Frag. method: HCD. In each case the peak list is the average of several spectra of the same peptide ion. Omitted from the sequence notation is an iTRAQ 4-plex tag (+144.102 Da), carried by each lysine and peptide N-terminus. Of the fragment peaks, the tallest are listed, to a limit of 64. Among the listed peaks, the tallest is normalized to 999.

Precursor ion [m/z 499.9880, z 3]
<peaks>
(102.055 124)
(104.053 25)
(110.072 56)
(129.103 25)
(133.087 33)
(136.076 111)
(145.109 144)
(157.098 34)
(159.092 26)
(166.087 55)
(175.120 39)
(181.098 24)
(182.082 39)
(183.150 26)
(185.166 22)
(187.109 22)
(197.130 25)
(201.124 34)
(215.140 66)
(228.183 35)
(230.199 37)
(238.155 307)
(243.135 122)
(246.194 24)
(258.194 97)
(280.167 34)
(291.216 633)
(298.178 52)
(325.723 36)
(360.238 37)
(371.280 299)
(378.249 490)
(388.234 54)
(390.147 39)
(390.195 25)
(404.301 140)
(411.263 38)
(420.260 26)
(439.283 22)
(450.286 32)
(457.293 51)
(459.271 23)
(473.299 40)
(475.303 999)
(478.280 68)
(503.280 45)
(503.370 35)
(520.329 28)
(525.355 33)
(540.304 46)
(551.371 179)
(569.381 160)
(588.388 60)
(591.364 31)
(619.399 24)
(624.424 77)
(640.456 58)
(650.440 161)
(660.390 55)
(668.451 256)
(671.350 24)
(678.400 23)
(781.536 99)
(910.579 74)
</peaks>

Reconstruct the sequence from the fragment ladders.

The precursor at m/z 499.9880, charge 3+, has a neutral mass of 1496.942 Da.

The y-ion series, read from the C-terminus, with a start of 19.018 (water plus a proton):
y1 291.216: +272.198 = K(+144.10)
y2 378.249: +87.033 = S
y3 475.303: +97.054 = P
y4 588.388: +113.085 = L/I
Last y ion to whole peptide (MH+): 909.56 = a gap of unknown composition

Reading from the N-terminal end, the b series starts at a proton (1.007):
b1 258.194: +257.187 = L/I with the terminal +144.10
b2 371.280: +113.086 = L/I
b4 569.381: +198.101 = maybe P + T; order not shown
b5 668.451: +99.070 = V
b6 781.536: +113.085 = L/I
b7 910.579: +129.043 = E

That gives LL<198.101>VLELPSK; these steps do not settle the rest. Leu and Ile weigh the same, so both are written L.

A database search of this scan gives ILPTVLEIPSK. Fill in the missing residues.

198.101 Da is PT, whose residues add up to 198.100.
Peptide mass: 1496.942 Da (calculated).

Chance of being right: 99%
Fragment ions: y1 291.22 | y2 378.25 | y3 475.30 | y3 2+ 238.16 | y4 588.39 | b1 258.19 | b2 371.28 | b4 569.38 | b5 668.45 | b6 781.54 | b7 910.58 | y2-H2O 360.24 | y3-H2O 457.29 | b4-H2O 551.37 | b5-H2O 650.44 | a1 230.20 | a5 640.46 | int TV 201.12 | int LE-CO 215.14 | int LE 243.14 | int PTV-H2O 280.17 | int PTV 298.18 | int LPTV 411.26 | int PTVLE 540.30 | imm. E 102.06 | tag ion 145.11